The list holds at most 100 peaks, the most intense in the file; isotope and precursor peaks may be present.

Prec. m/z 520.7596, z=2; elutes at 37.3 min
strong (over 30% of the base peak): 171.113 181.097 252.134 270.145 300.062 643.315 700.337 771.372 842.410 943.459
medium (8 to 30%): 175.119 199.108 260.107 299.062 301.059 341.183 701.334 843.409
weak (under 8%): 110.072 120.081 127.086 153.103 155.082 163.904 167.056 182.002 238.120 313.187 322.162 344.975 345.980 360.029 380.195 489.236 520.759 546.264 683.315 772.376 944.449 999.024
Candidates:
1. PTAAGPGGGAER [99%]
Formula: C42H69N15O16; Error: -0.0 ppm; Intensity explained: 82%; Neutral mass: 1039.505 Da; Order taken from the database: G7-E11
Marked peaks:
175.12 y1
546.26 y6
643.32 y7
322.16 y7^2+
700.34 y8
771.37 y9
842.41 y10
943.46 y11
199.11 b2
270.15 b3
341.18 b4
683.32 y8-NH3
181.10 b2-H2O
252.13 b3-H2O
380.20 b5-H2O
171.11 a2
313.19 a4
520.76 prec^2+
127.09 internal GP-CO
155.08 internal GP
701.33 y8 isotope
772.38 y9 isotope
843.41 y10 isotope

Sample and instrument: Sample: Homo sapiens. These are HCD spectra.